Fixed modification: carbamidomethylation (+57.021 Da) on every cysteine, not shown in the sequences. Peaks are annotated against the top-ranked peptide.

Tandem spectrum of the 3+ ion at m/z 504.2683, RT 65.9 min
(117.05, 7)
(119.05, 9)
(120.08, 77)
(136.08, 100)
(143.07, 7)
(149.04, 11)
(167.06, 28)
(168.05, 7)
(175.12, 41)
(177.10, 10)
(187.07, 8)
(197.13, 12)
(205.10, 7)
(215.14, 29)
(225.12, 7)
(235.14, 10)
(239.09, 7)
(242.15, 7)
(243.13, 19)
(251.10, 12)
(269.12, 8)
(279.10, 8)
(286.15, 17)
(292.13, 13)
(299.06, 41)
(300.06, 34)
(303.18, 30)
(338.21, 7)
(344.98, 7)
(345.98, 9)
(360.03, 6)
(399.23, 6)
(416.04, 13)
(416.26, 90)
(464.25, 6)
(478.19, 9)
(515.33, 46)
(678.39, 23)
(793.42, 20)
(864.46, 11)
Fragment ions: 120.08 (imm(F)), 136.08 (imm(Y)), 175.12 (y1), 177.10 (internal GF-28), 187.07 (internal AD), 205.10 (internal GF), 215.14 (a2), 225.12 (b2-18), 242.15 (internal LQ), 243.13 (b2), 251.10 (internal DY-28), 279.10 (internal DY), 286.15 (y2-17), 292.13 (internal SGF), 303.18 (y2), 338.21 (b3-18), 399.23 (y3-17), 416.26 (y3), 515.33 (y4), 678.39 (y5), 793.42 (y6), 864.46 (y7)
Possible peptides:
1. ELISGFADYVLQR (99%)
PTMs: none | Elemental formula: C69H107N17O21 | Precursor error: +0.2 ppm | Explained intensity: 72% | Backbone bonds with an ion: 8 of 12 | Protein's organism: Escherichia coli | Neutral mass: 1509.783 Da | Order taken from the database: E1-L2, I3-F6

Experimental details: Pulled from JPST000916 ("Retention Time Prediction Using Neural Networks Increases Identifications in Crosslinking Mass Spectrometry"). The specimen is from Escherichia coli. Conditions of this sample: strain: K-12 BW25113; material: cell lysate (soluble high molecular weight proteome); treatment: crosslinked with disuccinimidyl suberate; extract: SEC fractions pooled, SCX and hSAX fractionation; fraction: SCX 18, hSAX 10. Digestion was done with trypsin. Acquisition instrument: Q Exactive.